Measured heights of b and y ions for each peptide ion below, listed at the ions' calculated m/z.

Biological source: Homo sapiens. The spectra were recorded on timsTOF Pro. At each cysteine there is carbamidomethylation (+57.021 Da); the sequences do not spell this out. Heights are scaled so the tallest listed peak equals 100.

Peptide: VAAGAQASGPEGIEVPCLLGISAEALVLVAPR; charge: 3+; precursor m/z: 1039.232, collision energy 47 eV
(343.209,76) (y3)
(370.208,44) (b5)
(442.277,23) (y4)
(498.267,20) (b6)
(555.361,33) (y5)
(569.304,46) (b7)
(654.430,47) (y6)
(656.336,37) (b8)
(713.358,18) (b9)
(767.514,34) (y7)
(838.551,100) (y8)
(890.013,72) (y17^2)
(939.453,44) (b11)
(967.594,41) (y9)
(996.474,31) (b12)
(1038.631,64) (y10)
(1109.559,38) (b13)
(1125.663,34) (y11)
(1238.601,23) (b14)
(1295.768,14) (y13)
(1337.670,7) (b15)
(1408.852,23) (y14)

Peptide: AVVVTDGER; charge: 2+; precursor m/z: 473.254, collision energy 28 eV
(270.181,22) (b3)
(304.162,19) (y2)
(361.183,23) (y3)
(369.250,13) (b4)
(476.210,16) (y4)
(577.258,100) (y5)
(676.326,97) (y6)
(775.394,75) (y7)
(874.463,7) (y8)

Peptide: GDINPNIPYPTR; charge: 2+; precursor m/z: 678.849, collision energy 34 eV
(286.140,19) (b3)
(373.219,23) (y3)
(400.183,14) (b4)
(497.235,10) (b5)
(536.283,19) (y4)
(611.278,10) (b6)
(633.336,100) (y5)
(724.362,9) (b7)
(746.420,19) (y6)
(821.415,3) (b8)
(860.462,9) (y7)
(957.515,44) (y8)
(1071.558,11) (y9)

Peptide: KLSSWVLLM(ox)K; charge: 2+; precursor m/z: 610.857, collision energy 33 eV
(407.232,30) (y3)
(416.250,32) (b4)
(520.316,53) (y4)
(602.330,51) (b5)
(619.385,24) (y5)
(701.398,14) (b6)
(805.464,26) (y6)
(814.482,61) (b7)
(892.496,14) (y7)
(927.566,30) (b8)
(979.528,100) (y8)
(1092.612,20) (y9)

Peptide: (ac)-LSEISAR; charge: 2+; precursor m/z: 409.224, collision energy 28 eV
(243.134,44) (b2)
(246.156,47) (y2)
(333.188,100) (y3)
(446.272,88) (y4)
(485.261,37) (b4)

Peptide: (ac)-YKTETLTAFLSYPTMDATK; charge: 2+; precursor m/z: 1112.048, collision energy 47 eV
(564.266,100) (b4)
(666.313,75) (y6)
(926.429,66) (y8)
(1013.461,91) (y9)
(1097.551,86) (b9)
(1210.635,87) (b10)